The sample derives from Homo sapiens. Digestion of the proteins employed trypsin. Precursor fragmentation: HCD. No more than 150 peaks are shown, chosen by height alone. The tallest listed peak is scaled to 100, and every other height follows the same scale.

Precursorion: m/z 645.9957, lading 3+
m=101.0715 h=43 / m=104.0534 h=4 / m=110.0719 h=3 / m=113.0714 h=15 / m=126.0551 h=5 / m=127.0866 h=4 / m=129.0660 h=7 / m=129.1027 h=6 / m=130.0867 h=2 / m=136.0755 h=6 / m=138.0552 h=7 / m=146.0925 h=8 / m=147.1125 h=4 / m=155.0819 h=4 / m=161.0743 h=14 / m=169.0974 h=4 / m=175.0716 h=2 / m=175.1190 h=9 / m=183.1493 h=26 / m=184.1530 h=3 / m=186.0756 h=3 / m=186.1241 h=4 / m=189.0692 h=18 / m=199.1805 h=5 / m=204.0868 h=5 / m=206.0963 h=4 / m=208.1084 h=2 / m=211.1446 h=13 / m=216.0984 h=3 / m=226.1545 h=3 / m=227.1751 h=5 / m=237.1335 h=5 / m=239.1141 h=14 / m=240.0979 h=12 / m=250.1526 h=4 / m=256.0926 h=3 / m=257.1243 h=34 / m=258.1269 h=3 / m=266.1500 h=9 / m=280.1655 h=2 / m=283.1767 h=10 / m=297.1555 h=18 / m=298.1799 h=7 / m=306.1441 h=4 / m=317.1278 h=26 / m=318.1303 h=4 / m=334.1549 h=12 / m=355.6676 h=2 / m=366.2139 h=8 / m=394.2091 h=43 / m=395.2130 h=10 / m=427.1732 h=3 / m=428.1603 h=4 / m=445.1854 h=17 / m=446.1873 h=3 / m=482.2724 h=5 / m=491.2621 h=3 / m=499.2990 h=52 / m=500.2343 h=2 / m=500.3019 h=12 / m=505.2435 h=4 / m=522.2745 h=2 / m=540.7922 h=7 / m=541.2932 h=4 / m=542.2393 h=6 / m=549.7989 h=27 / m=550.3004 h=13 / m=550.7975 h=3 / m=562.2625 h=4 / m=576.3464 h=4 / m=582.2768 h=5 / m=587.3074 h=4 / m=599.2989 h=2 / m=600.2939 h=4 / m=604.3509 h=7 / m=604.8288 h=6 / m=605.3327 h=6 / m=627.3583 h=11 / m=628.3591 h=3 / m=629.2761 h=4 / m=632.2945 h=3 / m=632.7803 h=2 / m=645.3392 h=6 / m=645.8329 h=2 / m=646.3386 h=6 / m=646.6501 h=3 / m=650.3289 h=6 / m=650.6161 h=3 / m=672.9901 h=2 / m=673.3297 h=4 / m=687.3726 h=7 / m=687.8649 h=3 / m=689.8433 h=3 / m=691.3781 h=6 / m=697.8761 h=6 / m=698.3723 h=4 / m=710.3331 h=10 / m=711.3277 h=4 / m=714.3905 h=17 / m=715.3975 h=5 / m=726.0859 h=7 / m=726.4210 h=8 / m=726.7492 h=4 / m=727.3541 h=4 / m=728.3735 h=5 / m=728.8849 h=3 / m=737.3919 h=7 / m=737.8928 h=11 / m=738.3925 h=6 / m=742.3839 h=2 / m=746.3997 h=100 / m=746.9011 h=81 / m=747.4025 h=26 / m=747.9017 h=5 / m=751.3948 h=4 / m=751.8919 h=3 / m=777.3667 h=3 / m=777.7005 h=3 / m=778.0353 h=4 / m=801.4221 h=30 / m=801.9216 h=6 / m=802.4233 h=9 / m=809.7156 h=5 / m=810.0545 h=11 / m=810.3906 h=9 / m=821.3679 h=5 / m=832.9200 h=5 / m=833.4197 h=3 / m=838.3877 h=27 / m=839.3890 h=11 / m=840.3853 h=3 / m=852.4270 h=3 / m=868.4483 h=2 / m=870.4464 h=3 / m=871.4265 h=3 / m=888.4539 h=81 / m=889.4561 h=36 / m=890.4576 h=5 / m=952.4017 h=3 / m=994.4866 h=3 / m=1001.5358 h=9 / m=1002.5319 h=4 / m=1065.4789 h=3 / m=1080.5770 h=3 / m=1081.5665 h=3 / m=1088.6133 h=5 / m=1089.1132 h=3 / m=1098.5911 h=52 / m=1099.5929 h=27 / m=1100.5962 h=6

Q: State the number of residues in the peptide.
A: 18 residues.

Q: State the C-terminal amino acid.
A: It is arginine (R).

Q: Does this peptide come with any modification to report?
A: None to report.

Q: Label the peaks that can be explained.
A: 175.1190 [y1 +R], 499.2990 [y4 +PNL], 250.1526 [y4++], 627.3583 [y5 +Q], 714.3905 [y6 +S], 801.4221 [y7 +S], 888.4539 [y8 +S], 1001.5358 [y9 +L], 1098.5911 [y10 +P], 549.7989 [y10++], 697.8761 [y13++ +PAQ], 746.3997 [y14++ +P], 189.0692 [b2 +GM], 317.1278 [b3 +Q], 445.1854 [b4 +Q], 542.2393 [b5 +P], 710.3331 [b7 +PA], 838.3877 [b8 +Q], 482.2724 [y4-NH3], 870.4464 [y8-H2O], 871.4265 [y8-NH3], 1080.5770 [y10-H2O], 1081.5665 [y10-NH3], 540.7922 [y10-H2O++], 604.8288 [y11-H2O++], 737.3919 [y14-H2O++], 737.8928 [y14-NH3++], 427.1732 [b4-H2O], 428.1603 [b4-NH3], 821.3679 [b8-NH3], 161.0743 [a2], 810.3906 [a8], 169.0974 [int PA], 175.0716 [int SS], 183.1493 [int PL-CO], 211.1446 [int PL], 216.0984 [int SQ], 257.1243 [int QQ], 266.1500 [int PPA], 297.1555 [int PAQ], 394.2091 [int QPPA], 491.2621 [int PPAQP], 101.0715 [immonium Q], 104.0534 [immonium M], 184.1530 [int PL-CO M+1], 258.1269 [int QQ M+1], 318.1303 [b3 M+1], 395.2130 [int QPPA M+1], 446.1873 [b4 M+1], 500.3019 [y4 M+1], 541.2932 [y10-H2O++ M+1], 550.3004 [y10++ M+1], 550.7975 [y10++ M+2], 605.3327 [y11-H2O++ M+1], 628.3591 [y5 M+1], 698.3723 [y13++ M+1], 715.3975 [y6 M+1], 738.3925 [y14-NH3++ M+1], 746.9011 [y14++ M+1], 747.4025 [y14++ M+2], 747.9017 [y14++ M+3], 802.4233 [y7 M+1], 839.3890 [b8 M+1], 840.3853 [b8 M+2], 889.4561 [y8 M+1], 890.4576 [y8 M+2], 1002.5319 [y9 M+1], 1099.5929 [y10 M+1], 1100.5962 [y10 M+2]

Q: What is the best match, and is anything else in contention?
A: GMQQPPAQPLSSSQPNLR, 99%

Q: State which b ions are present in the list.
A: b2, b3, b4, b5, b7 and b8.

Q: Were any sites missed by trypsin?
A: No missed cleavages.

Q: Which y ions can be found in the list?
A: y1, y4, y5, y6, y7, y8, y9, y10, y13 and y14.